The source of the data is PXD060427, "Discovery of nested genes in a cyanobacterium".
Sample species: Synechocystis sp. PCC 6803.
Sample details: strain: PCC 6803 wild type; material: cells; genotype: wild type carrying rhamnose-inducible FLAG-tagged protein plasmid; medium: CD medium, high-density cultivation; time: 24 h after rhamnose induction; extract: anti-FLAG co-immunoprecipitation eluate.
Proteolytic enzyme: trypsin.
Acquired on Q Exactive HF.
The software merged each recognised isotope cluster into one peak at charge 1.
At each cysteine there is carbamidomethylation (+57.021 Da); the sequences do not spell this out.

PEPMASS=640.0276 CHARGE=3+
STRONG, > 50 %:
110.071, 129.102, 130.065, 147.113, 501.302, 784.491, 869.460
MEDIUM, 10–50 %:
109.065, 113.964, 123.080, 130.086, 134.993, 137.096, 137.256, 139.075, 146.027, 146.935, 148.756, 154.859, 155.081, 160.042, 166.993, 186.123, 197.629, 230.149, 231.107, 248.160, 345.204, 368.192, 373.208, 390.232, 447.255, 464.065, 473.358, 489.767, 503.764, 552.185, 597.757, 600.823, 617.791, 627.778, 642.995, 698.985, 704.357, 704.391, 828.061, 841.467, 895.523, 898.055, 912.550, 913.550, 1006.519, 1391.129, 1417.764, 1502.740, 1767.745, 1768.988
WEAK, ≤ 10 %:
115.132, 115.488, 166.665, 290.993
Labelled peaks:
y1 +K 147.113
y2 +T 248.160
y5 +PGV 501.302
y8 +GLL 784.491
y9 +Q 912.550
b7 869.460
b8 +H 1006.519
b8^2 503.764
b12 1417.764
y1-H2O 129.102
y1-NH3 130.086
y2-H2O 230.149
y9-NH3 895.523
a2 186.123
a7 841.467
int. PG 155.081
imm(H) 110.071
Best candidate: NVLREWAHQGLLPGVTK (0.90)
PTMs: none
Theoretical neutral mass: 1917.0585 Da
Precursor mass error: +1.3 ppm
Intensity explained: 52%
Cleavages seen: 6 of 16
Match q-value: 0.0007
Protein: Small ribosomal subunit protein uS14 (rpsN, P48944)
Position in protein: 81-97
Observed mass: 1917.061 Da